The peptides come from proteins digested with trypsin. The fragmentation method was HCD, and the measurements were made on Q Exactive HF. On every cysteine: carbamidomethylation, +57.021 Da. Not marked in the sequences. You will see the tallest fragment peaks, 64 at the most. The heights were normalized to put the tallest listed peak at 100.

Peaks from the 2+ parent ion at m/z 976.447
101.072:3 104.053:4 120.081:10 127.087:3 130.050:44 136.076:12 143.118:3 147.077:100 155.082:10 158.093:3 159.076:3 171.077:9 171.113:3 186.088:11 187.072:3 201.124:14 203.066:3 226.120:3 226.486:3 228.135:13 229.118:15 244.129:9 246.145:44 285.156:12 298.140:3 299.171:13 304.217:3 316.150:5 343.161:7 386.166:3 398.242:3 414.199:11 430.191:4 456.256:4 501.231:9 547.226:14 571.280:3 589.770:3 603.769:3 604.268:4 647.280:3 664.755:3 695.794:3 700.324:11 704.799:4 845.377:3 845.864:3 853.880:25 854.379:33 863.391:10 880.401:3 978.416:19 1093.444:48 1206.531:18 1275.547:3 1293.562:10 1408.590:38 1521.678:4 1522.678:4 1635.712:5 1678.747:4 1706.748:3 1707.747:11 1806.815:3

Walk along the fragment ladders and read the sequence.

The precursor appears at m/z 976.447 with charge 2+; its neutral mass is 1950.879 Da.

b series (read from the N-terminus; start 1.007, a proton):
b ion 187.072: +186.065 = a mass that would fit W, or A + D, or E + G
b ion 456.256: +269.184 = a mass that would fit L/I + R
b ion 571.280: +115.024 = D
b ion 700.324: +129.044 = E
b ion 863.391: +163.067 = Y
b ion 978.416: +115.025 = D
b ion 1093.444: +115.028 = D
b ion 1206.531: +113.087 = L/I
b ion 1293.562: +87.031 = S
b ion 1408.590: +115.028 = D
b ion 1521.678: +113.088 = L/I
b ion 1635.712: +114.034 = N
b ion 1706.748: +71.036 = A
Spacing between the final b ion and MH+ minus water: 227.13 = a mass that would fit A + R, or L/I + N, or Q + V

Putting the steps together: [gap 186.065][gap 269.184]DEYDDLSDLNA[gap 227.13]. This is not a full sequence. Read L as L or I.

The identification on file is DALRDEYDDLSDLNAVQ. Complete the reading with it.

186.065 = DA (calculated 186.064)
269.184 = LR (calculated 269.185)
227.13 = VQ (calculated 227.127)
Whole peptide: calculated 1950.881 Da, measured 1950.879.

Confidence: near certain
Assignments:
101.072,imm Q
130.050,y1-NH3
136.076,imm Y
143.118,int(AV-CO)
147.077,y1
158.093,int(NA-CO)
159.076,a2
171.113,int(AV)
186.088,int(NA)
187.072,b2
201.124,int(LS)
203.066,int(SD)
228.135,y2-H2O
229.118,y2-NH3
246.145,y2
285.156,int(NAV)
298.140,int(DLS-H2O)
299.171,y3-H2O
316.150,int(DLS)
343.161,int(DLN)
398.242,int(LNAV)
414.199,y4-NH3
430.191,int(SDLN)
456.256,b4
547.226,b9^2
571.280,b5
603.769,b10^2
604.268,b10^2 isotope
647.280,b11^2
695.794,b12-H2O^2
700.324,b6
704.799,b12^2
845.377,b7-H2O
853.880,b15^2
854.379,b15^2 isotope
863.391,b7
978.416,b8
1093.444,b9
1206.531,b10
1275.547,b11-H2O
1293.562,b11
1408.590,b12
1521.678,b13
1522.678,b13 isotope
1635.712,b14
1678.747,a15
1706.748,b15